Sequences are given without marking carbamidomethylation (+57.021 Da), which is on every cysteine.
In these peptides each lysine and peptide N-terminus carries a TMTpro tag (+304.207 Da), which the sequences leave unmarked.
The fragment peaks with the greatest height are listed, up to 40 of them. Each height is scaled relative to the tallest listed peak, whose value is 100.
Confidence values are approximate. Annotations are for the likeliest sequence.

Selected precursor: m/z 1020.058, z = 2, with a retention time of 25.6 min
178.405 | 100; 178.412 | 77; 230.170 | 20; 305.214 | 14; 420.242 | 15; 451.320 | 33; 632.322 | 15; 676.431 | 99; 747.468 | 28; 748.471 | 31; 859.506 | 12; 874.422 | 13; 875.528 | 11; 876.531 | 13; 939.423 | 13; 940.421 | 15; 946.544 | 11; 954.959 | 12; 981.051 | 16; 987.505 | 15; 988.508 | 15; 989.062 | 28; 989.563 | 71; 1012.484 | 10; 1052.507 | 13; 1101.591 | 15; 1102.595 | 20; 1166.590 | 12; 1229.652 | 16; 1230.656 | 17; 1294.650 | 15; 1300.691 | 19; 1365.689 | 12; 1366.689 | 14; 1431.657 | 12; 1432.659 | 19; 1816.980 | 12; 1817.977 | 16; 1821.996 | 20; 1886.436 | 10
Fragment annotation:
y(1)+ +K	451.320
y(3)+ +PQ	676.431
y(4)+ +A	747.468
y(5)+ +Q	875.528
b(3)-CH4SO+	632.322
b(5)-CH4SO+	874.422
b(6)-CH4SO+	987.505
whole tag	305.214
b(6)-CH4SO+ isotope	988.508
Interpretation: M[Oxidation]EDQNIIQAPQK
Posterior probability: 0.90
Mods: oxidation on M1
Formula: C75[13C]14H149N19[15N]4O28S
Theoretical neutral mass: 2038.1014 Da
Share of listed intensity explained: 26%
Bonds covered: 4 of 11

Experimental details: Material from Homo sapiens was analysed. Experimental condition: strain: HCT116; material: cell lysate; extract: soluble fraction after 48-58 °C heat gradient; multiplexed treatments: water control, O-acetyl-ADP-ribose, ADP-ribose, nicotinamide, NAD, AMP (1 mM each). Enzyme used for proteolysis: trypsin. Spectra were recorded on Orbitrap Fusion Lumos using HCD fragmentation.